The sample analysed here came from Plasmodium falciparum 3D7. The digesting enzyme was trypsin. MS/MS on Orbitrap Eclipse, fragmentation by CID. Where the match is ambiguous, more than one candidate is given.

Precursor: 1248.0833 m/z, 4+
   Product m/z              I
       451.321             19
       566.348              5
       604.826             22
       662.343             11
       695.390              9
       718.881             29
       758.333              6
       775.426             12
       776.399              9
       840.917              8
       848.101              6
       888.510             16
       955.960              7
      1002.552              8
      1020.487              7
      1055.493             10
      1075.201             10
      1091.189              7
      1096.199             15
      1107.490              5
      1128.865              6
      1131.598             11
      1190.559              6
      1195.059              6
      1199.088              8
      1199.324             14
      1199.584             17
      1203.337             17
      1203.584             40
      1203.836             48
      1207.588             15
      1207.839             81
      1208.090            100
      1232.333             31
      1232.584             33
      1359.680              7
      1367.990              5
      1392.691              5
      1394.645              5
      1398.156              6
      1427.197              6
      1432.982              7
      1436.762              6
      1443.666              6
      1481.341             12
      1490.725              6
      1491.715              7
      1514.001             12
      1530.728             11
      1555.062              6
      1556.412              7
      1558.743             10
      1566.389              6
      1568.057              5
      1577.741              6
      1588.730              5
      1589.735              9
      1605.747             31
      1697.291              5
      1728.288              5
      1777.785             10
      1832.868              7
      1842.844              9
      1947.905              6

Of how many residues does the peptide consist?
Length: 33 residues.

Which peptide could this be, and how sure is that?
(tmtpro)-NENLLNENNMDNINM(ox)QEK(tmtpro)S(ph)ETEEDLDLERDEDK(tmtpro)
Confidence in the match: 0.95

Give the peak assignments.
| m/z | ion |
|---|---|
| 451.32 | y1 |
| 566.35 | y2 |
| 604.83 | y7^2+ |
| 662.34 | b3 |
| 695.39 | y3 |
| 718.88 | y9^2+ |
| 775.43 | b4 |
| 776.40 | y10^2+ |
| 840.92 | y11^2+ |
| 888.51 | b5 |
| 955.96 | y13^2+ |
| 1002.55 | b6 |
| 1020.49 | y14^2+ |
| 1128.87 | y22^3+ |
| 1131.60 | b7 |
| 1359.68 | b9 |
| 1436.76 | y9 |
| 1481.34 | y31^3+ |
| 1490.73 | b10 |
| 1588.73 | b11-NH3 |
| 1589.74 | b11-NH3 isotope |
| 1605.75 | b11 |
| 1728.29 | b24-H3PO4^2+ |
| 1832.87 | b13 |

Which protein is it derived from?
protein-serine/threonine phosphatase (PF3D7_1138500, Q8IHY0), residues 821 to 853.